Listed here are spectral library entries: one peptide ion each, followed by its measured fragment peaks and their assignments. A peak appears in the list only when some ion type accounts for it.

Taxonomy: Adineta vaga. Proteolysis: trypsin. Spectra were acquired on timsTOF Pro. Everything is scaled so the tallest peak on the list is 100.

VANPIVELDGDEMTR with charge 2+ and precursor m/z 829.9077
<1559.746, 2> y14
<1488.702, 29> y13
<1470.691, 6> y13-H2O
<1374.658, 100> y12
<1277.602, 5> y11
<1164.519, 37> y10
<1065.452, 44> y9
<936.410, 21> y8
<836.490, 5> b8
<823.327, 30> y7
<821.397, 6> p-NH3^2
<723.401, 7> b7
<708.299, 21> y6
<594.363, 19> b6
<577.334, 6> b6-NH3
<566.364, 4> a6
<552.343, 3> internal PIVEL
<536.254, 3> y4
<495.294, 16> b5
<478.266, 4> b5-NH3
<467.299, 11> a5
<424.257, 4> internal NPIV
<382.209, 4> b4
<325.188, 5> internal NPI
<310.212, 3> internal PIV
<285.156, 9> b3
Confidence: very high